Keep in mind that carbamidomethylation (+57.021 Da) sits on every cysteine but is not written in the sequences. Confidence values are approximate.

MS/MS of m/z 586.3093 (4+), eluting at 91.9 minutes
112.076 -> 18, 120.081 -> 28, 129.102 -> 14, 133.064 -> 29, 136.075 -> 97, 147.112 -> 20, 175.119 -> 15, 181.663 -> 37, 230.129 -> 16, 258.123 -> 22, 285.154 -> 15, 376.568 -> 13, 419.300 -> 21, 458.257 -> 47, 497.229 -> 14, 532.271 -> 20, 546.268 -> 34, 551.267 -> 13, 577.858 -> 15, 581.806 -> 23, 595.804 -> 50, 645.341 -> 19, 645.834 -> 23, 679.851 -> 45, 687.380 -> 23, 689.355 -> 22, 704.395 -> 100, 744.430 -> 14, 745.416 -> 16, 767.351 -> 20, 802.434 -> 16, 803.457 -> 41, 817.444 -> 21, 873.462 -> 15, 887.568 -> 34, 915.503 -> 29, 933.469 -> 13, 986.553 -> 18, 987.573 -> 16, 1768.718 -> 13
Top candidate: AWKDEHPGAVVVSYVNTTAAVK
Confidence: 0.90
Close rivals: none in contention
Calculated mass: 2341.2066 Da
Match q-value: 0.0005
Organism: Mycobacterium tuberculosis
Precursor neutral mass: 2341.208 Da
Stretches of unproven order: A1-W2, K3-H6, P7-V10, S13-Y14, N16-V21
Interpreted peaks: y7 704.40 | imm(Y) 136.08 | b11++ 595.80 | b13-H2O++ 679.85 | y8 803.46 | b10++ 546.27 | prec-H2O++++ 581.81 | y7-NH3 687.38 | b2 258.12 | y1 147.11 | b6 767.35 | b12++ 645.34 | a2 230.13 | y1-H2O 129.10

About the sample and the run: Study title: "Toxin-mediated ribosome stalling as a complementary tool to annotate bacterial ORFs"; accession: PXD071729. Sample species: Mycobacterium tuberculosis H37Rv. Peptides were generated by digestion with trypsin. The measurements were made on Orbitrap Eclipse.